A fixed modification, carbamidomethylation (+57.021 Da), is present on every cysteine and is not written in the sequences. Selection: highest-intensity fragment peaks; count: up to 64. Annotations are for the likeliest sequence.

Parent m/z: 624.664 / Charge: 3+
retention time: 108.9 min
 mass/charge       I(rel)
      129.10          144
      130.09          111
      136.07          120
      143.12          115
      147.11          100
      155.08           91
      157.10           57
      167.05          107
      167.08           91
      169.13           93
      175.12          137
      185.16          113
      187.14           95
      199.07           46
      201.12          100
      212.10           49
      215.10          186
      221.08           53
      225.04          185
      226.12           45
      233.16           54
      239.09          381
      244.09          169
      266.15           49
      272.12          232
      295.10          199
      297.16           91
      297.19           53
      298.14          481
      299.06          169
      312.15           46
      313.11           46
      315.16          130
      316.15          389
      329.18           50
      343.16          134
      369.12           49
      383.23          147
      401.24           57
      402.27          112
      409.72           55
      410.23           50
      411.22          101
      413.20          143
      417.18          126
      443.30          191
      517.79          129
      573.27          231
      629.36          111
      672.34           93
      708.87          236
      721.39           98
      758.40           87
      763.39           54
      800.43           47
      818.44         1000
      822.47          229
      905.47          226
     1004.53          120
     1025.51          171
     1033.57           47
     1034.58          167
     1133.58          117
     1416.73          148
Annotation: 147.11: y1, 443.30: y4, 629.36: y6, 758.40: y7, 905.47: y8, 1004.53: y9, 1133.58: y10, 1416.73: y13, 708.87: y13^2, 157.10: b2, 272.12: b3, 343.16: b4, 130.09: y1-17, 721.39: b8-18, 129.10: a2, 315.16: a4, 244.09: GDA internal, 297.19: PGK[Methyl] internal, 298.14: SVE-18 internal, 316.15: SVE internal, 413.20: PSVE internal
Match: VGDAIPSVEVFEGEPGK[Methyl]K
ID confidence: strong, 85%
Other contenders: something unlisted - very weak, 15%
Modified residues: methylation on K17
Molecular formula: C84H134N20O28
Monoisotopic mass: 1870.9676 Da
Share of listed intensity explained: 38%
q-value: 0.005
Protein: Peroxiredoxin-5, mitochondrial (Prdx5, P99029)
Location: 54-71
Taxon: Mus musculus
Precursor neutral mass: 1870.970 Da
Order not fixed by the main ion series: V1-G2, P6-V8, G13-E14, P15-K17

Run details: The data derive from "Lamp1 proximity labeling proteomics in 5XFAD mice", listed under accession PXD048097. Sampled organism(s): Mus musculus. The peptides result from digestion with trypsin. Acquisition details: instrument Q Exactive, fragmentation HCD.